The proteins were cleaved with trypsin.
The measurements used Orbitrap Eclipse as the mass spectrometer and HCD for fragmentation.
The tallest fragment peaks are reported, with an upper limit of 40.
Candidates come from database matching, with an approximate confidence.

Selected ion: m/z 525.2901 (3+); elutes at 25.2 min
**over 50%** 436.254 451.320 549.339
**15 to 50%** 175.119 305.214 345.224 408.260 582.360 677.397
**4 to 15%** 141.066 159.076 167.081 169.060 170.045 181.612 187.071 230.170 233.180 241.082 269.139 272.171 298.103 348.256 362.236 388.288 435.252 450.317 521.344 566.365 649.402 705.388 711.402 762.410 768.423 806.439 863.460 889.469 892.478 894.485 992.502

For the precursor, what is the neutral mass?
Applying (m/z − 1.00728) × 3 yields 1572.848 Da.

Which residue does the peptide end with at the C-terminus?
Lysine (K).

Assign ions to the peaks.
451.320 [y1 +K[TMTpro]]; 582.360 [y2 +M]; 711.402 [y3 +E]; 768.423 [y4 +G]; 436.254 [b1 +[TMTpro]-M]; 549.339 [b2 +L]; 677.397 [b3 +Q]; 806.439 [b4 +E]; 863.460 [b5 +G]; 992.502 [b6 +E]; 408.260 [a1]; 521.344 [a2]; 649.402 [a3]; 159.076 [internal EG-CO]; 169.060 [internal EG-H2O]; 187.071 [internal EG]; 305.214 [intact tag]

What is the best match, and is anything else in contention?
  [TMTpro]-MLQEGEMK[TMTpro] - 0.99